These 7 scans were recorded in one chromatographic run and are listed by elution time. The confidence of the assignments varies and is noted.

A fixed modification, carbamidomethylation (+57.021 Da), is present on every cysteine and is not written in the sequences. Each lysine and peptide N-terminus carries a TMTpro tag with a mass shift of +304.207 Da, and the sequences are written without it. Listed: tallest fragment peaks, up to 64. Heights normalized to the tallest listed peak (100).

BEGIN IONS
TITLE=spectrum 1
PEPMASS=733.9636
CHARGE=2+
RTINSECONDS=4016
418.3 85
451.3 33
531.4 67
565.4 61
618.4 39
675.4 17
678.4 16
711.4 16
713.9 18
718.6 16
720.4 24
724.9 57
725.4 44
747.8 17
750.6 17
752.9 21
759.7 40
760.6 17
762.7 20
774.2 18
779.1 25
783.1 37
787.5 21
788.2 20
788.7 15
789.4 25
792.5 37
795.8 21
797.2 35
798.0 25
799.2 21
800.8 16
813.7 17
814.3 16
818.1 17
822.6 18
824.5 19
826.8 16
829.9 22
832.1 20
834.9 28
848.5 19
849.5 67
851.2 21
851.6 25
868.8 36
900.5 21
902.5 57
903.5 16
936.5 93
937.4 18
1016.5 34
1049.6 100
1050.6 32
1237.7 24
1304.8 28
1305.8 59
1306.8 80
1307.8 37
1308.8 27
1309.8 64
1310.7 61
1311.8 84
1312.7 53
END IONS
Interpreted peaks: y1 = 451.3, y2 = 565.4, y3 = 678.4, y5 = 792.5, y6 = 849.5, y7 = 936.5, y8 = 1049.6, b1 = 418.3, b2 = 531.4, b3 = 618.4, b4 = 675.4, b6 = 789.4, b7 = 902.5, b8 = 1016.5, precursor-H2O^2 = 724.9, b7 13C = 903.5, y7 13C = 937.4, y8 13C = 1050.6
Suggested sequence: LLSGGGINK
Chance of being right: 95%
Calculated monoisotopic mass: 1465.9114 Da | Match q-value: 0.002

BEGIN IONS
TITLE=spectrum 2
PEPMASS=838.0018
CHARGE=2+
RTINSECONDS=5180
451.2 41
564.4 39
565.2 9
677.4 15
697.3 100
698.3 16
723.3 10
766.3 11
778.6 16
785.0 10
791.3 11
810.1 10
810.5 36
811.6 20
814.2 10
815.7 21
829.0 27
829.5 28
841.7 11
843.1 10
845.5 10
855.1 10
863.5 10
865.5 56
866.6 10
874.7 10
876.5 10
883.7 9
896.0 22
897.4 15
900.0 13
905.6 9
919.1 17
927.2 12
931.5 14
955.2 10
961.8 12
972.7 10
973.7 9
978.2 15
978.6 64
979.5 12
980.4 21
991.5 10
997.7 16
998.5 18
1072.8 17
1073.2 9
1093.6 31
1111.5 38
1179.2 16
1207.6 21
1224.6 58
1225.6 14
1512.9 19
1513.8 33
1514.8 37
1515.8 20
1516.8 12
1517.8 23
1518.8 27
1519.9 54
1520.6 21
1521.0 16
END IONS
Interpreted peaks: y1 = 451.2, y5 = 897.4, y6 = 998.5, b4 = 677.4, b5 = 778.6, b9 = 1224.6, b8-H2O = 1093.6, y2 or b3 = 564.4, y7 or b8 = 1111.5, precursor-H2O^2 = 829.0, b9 13C = 1225.6
Suggested sequence: DSGITYLGIK
Chance of being right: 35%
Not ruled out: AFSVSSDLIK [10%]; none of these [55%]

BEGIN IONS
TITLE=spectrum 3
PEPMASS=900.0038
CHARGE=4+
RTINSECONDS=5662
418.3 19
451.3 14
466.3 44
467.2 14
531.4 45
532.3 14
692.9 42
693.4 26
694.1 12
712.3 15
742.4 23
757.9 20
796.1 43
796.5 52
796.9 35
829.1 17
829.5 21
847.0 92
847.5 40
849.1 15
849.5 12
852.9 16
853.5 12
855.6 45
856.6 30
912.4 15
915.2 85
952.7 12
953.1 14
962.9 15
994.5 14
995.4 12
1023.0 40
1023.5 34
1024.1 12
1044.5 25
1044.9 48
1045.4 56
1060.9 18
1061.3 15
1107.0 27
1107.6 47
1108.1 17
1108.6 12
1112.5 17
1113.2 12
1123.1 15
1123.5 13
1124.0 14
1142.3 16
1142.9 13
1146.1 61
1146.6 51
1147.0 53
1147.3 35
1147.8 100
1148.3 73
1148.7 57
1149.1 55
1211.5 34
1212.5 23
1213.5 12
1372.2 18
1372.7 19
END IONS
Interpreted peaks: y4 = 466.3, y6 = 712.3, y8 = 912.4, y10 = 1112.5, y11 = 1211.5, y19^2 = 1372.2, y19^3 = 915.2, y22^3 = 1023.0, y23^3 = 1060.9, b1 = 418.3, b2 = 531.4, b4 = 742.4, b5 = 855.6, b6 = 952.7, b7^2 = 692.9, b13^3 = 796.5, b14^3 = 829.5, b18^3 = 962.9, b20^3 = 1044.9, y4 13C = 467.2, b2 13C = 532.3, b5 13C = 856.6, y11 13C = 1212.5
Suggested sequence: IIPNLPKPEVKEDVAEAEMDGFSR
Chance of being right: 95%
Calculated monoisotopic mass: 3595.9742 Da | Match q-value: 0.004 | Protein match: VWFA domain-containing protein (LOC715292, F6Q2F7)

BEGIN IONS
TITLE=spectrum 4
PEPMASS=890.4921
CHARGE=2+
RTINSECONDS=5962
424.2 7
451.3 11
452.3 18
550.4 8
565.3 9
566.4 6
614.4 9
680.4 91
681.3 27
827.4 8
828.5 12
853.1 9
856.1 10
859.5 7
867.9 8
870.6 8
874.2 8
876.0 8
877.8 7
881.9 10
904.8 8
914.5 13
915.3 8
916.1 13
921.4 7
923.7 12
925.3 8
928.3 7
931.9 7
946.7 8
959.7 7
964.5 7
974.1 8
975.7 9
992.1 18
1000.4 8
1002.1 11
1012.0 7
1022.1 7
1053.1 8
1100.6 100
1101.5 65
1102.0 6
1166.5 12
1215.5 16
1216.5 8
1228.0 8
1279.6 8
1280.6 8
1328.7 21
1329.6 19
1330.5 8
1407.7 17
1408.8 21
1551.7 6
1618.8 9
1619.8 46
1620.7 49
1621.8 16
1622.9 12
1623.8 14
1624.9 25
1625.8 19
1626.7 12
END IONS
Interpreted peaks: -
Suggested sequence: unassigned

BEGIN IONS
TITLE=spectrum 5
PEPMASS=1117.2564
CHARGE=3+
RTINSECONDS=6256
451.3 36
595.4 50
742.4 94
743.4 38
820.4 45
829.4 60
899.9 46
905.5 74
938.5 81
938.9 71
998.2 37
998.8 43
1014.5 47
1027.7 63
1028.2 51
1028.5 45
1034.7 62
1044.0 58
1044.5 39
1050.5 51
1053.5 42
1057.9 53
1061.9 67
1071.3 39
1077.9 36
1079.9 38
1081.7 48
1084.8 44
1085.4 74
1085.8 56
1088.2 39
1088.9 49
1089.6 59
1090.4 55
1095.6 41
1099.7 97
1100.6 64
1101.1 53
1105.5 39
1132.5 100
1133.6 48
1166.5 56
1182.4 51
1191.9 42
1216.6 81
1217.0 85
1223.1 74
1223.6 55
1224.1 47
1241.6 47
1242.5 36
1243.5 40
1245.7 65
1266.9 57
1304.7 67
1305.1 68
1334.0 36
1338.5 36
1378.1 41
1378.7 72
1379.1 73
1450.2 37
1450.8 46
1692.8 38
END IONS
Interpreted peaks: -
Suggested sequence: no confident match

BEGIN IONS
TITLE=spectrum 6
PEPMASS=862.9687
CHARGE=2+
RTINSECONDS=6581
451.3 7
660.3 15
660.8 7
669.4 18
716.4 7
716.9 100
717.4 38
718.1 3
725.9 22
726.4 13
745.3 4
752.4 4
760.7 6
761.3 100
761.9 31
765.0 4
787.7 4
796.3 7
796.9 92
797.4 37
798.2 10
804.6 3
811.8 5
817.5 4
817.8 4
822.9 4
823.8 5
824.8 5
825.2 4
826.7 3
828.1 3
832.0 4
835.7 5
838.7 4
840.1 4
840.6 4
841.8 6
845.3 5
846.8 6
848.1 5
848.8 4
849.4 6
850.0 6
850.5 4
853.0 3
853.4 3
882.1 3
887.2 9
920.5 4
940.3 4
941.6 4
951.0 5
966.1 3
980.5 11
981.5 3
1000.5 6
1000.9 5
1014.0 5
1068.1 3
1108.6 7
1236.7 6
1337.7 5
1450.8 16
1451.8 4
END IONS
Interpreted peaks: -
Suggested sequence: unassigned

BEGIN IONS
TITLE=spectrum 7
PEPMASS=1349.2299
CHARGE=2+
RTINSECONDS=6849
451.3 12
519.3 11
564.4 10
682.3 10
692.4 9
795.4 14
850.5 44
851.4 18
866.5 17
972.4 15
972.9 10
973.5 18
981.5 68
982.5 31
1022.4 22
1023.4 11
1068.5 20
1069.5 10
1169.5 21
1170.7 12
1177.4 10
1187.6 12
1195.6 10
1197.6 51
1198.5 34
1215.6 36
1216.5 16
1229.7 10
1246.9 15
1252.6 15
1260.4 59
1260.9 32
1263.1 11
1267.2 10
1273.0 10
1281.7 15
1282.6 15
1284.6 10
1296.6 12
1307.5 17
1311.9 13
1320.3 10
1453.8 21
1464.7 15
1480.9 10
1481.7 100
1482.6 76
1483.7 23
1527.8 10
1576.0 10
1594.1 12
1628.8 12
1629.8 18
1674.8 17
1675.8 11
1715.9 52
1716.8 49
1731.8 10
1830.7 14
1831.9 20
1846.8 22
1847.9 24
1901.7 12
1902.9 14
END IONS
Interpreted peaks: -
Suggested sequence: none found

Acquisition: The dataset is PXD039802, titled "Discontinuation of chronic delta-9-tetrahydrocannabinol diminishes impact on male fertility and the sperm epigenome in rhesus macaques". The biological material was derived from Macaca mulatta. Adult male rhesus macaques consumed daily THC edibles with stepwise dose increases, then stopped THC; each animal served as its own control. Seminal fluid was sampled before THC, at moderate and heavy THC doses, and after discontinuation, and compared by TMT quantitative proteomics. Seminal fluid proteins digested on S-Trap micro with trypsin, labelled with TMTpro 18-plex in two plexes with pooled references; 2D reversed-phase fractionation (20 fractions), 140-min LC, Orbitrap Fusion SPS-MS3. Experimental condition: run type: fraction series; material: seminal fluid; mixed conditions: pre-THC, moderate THC, heavy THC and post-discontinuation samples plus pooled reference. The enzyme used for digestion was trypsin. MS/MS acquired on Orbitrap Fusion. Fragment tolerance: 0.5 m/z.